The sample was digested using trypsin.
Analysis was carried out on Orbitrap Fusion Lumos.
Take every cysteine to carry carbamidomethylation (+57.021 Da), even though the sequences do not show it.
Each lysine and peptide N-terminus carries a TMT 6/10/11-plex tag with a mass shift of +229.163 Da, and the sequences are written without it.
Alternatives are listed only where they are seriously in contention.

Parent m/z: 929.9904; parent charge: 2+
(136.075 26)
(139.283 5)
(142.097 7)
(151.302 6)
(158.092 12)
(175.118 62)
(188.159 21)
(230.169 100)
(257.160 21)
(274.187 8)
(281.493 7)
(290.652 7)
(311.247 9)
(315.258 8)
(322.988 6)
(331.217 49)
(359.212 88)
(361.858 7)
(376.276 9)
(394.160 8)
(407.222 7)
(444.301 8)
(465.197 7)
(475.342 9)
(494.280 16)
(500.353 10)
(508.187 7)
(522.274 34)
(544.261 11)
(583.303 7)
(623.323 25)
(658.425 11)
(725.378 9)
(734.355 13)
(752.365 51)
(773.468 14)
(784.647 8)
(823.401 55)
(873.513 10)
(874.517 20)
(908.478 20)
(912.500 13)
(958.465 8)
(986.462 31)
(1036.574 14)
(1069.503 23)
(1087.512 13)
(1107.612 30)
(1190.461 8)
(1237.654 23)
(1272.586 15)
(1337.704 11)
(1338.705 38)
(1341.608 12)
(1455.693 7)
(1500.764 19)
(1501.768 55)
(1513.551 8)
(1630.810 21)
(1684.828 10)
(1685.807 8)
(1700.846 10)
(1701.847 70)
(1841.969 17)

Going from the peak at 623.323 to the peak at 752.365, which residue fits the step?
The interval measures 129.042 and matches glutamate (E), residue mass 129.043.

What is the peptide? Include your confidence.
EYTEAYTNASLIVR
Assignment confidence: 0.99
Alternatives: nothing close

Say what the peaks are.
175.118  y1
274.187  y2
500.353  y4
658.425  y6
873.513  y8
1036.574  y9
1107.612  y10
1337.704  y12
1500.764  y13
359.212  b1
522.274  b2
623.323  b3
752.365  b4
823.401  b5
986.462  b6
1087.512  b7
1272.586  b9
158.092  y1-NH3
257.160  y2-NH3
734.355  b4-H2O
1069.503  b7-H2O
1341.608  b10-H2O
331.217  a1
494.280  a2
958.465  a6
394.160  internal YTE
465.197  internal YTEA
136.075  imm Y
230.169  cleaved tag

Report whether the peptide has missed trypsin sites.
There are none.

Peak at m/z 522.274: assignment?
m/z 522.274: b2, the first 2 residues (EY), charge 1+.

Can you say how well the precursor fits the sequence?
Expected m/z 929.9910; deviation -0.7 ppm.